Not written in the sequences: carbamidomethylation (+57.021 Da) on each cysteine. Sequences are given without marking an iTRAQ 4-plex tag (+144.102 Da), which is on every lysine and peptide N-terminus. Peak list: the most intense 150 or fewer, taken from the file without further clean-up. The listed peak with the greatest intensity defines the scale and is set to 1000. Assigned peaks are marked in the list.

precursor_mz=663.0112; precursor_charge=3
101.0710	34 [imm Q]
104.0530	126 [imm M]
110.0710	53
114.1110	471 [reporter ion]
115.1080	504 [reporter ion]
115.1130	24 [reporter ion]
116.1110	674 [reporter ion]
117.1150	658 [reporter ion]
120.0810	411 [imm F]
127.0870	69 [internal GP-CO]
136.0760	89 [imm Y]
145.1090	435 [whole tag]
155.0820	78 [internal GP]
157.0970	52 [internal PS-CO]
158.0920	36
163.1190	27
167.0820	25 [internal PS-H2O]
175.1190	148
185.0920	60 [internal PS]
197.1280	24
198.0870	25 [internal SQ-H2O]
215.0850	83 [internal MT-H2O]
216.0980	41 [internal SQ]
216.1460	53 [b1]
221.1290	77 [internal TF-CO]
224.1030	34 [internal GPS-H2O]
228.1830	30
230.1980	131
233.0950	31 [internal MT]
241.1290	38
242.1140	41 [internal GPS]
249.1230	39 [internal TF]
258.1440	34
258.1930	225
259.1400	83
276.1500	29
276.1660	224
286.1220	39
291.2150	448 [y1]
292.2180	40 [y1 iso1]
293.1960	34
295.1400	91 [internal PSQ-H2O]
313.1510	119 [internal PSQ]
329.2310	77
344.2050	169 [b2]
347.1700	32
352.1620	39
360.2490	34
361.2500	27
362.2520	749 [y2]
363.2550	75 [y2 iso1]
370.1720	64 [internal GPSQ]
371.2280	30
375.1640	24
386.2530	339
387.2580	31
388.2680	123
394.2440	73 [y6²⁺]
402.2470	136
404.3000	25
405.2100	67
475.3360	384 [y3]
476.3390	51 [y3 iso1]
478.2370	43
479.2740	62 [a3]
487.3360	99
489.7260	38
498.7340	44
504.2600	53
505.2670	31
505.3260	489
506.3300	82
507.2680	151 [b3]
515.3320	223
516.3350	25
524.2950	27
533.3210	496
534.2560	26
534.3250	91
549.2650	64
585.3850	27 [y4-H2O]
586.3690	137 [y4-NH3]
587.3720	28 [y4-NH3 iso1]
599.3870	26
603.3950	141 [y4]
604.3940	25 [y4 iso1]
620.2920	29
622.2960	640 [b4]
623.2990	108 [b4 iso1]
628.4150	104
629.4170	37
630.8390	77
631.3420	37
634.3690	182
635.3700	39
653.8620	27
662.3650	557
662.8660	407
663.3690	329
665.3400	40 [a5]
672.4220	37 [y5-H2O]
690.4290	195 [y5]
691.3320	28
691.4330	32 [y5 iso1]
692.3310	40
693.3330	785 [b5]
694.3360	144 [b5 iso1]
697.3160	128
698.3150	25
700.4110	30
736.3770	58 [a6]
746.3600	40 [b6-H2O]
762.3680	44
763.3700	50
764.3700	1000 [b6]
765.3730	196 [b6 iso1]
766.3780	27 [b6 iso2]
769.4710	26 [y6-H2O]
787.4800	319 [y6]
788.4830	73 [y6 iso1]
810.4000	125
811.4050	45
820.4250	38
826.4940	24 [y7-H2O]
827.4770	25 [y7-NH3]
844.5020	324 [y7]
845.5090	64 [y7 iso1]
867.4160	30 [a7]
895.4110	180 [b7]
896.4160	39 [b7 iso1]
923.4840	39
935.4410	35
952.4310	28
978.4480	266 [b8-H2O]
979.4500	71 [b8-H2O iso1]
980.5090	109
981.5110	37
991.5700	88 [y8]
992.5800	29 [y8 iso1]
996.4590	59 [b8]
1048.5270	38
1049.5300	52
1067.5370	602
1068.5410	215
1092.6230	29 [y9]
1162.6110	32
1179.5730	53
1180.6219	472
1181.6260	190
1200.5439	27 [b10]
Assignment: AQYDAAMTFGPSQIAK (almost certain)
Elemental formula: C83[13C]6H139N21[15N]2O26S; Monoisotopic mass: 1986.0124 Da; Mass error: -0.3 ppm; Explained intensity: 59%; Cleavages seen: 15 of 15; Observed mass: 1986.012 Da; Stretches of unproven order: none

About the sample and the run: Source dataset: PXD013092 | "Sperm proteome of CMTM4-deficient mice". Species sampled: Mus musculus. Experimental condition: material: sperm; itraq mix: Cmtm4 knockout and wild type. Peptides were generated by digestion with trypsin. Mass spectrometer used: Q Exactive.